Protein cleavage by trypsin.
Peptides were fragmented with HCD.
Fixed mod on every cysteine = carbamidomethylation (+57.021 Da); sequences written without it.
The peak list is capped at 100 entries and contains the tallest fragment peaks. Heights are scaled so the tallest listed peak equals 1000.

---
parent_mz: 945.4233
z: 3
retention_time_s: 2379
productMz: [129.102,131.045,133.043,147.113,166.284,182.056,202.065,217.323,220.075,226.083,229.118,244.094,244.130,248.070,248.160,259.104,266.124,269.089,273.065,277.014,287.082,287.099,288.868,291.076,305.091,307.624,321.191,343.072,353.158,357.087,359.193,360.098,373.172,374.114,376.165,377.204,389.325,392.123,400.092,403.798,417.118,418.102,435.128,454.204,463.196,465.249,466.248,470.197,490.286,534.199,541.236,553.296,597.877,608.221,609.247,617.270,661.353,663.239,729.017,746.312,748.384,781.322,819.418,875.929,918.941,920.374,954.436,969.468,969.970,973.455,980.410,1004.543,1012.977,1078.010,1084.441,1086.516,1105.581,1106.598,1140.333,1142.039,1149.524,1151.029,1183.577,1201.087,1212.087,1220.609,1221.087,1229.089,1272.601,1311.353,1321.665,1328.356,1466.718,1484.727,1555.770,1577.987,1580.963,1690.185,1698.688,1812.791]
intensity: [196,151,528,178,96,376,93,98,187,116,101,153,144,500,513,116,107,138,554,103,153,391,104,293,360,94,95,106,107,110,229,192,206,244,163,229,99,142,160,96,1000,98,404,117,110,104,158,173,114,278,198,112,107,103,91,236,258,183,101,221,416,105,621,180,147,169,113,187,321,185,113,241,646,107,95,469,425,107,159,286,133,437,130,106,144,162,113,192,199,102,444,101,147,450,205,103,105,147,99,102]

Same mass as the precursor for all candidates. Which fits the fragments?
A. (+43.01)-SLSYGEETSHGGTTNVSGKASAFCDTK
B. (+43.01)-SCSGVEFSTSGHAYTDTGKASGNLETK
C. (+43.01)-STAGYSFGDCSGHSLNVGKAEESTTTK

Choose B, (+43.01)-SCSGVEFSTSGHAYTDTGKASGNLETK.

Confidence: 99%
Fragment assignments: 129.102 y1-18, 131.045 b1, 133.043 imm. C(cam), 147.113 y1, 220.075 internal CS-28, 229.118 internal VE, 244.130 internal SGV, 248.070 internal CS, 248.160 y2, 259.104 internal SGN, 266.124 internal GHA, 273.065 b2-18, 287.082 internal CSG-18, 291.076 b2, 305.091 internal CSG, 353.158 internal SGHA, 359.193 y3-18, 360.098 b3-18, 373.172 internal SGVE, 377.204 y3, 417.118 b4-18, 435.128 b4, 465.249 y9-18^2, 490.286 y4, 534.199 b5, 553.296 y11^2, 661.353 y6, 663.239 b6, 748.384 y7, 819.418 y8, 918.941 y18^2, 969.468 y19^2, 969.970 y19^2 isotope, 1004.543 y10, 1012.977 y20^2, 1078.010 y21-17^2, 1086.516 y21^2, 1105.581 y11, 1142.039 y22-18^2, 1151.029 y22^2, 1220.609 y12, 1229.089 y24^2, 1272.601 y25^2, 1321.665 y13, 1466.718 y14-18, 1484.727 y14, 1555.770 y15